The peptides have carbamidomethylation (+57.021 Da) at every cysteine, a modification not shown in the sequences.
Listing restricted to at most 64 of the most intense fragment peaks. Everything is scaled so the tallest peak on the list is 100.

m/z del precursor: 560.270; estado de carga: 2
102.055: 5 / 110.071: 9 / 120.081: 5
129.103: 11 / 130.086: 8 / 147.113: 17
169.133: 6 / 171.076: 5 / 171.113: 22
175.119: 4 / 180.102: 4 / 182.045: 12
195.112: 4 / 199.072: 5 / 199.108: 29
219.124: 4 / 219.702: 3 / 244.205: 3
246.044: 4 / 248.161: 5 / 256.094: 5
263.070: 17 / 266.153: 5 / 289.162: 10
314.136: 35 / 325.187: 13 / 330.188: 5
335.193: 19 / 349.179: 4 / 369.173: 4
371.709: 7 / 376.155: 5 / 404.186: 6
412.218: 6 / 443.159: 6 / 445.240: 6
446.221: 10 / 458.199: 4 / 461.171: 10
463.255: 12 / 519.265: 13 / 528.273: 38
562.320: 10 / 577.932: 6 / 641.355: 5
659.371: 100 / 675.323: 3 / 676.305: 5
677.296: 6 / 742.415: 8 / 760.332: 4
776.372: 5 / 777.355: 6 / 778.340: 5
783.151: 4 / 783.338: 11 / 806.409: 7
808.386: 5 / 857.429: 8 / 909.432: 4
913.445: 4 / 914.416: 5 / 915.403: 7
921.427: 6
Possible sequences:
1. (+27.99)-GLDM(+15.99)PVQSTK [high]
Elemental formula: C46H78N12O18S
Theoretical neutral mass: 1118.5278 Da
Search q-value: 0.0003
Neutral mass: 1118.525 Da
Order not fixed by the main ion series: G1-L2
Annotated peaks:
129.103 y1-H2O
130.086 y1-NH3
147.113 y1
171.113 a2
199.108 b2
248.161 y2
263.070 internal DM(+15.99)
314.136 b3
325.187 internal PVQ
330.188 y6^2
335.193 y3
376.155 internal LDM(+15.99)
412.218 internal PVQS
443.159 b4-H2O
445.240 y4-H2O
446.221 y4-NH3
461.171 b4
463.255 y4
528.273 p-CH4SO^2
562.320 y5
659.371 y6
742.415 y7-CH4SO
806.409 y7
808.386 b8-CH4SO
909.432 b9-CH4SO
921.427 y8

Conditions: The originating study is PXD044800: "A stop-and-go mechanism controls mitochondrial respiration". This sample is of Saccharomyces cerevisiae origin. The sample was digested using trypsin. Acquisition instrument: Orbitrap Exploris 480.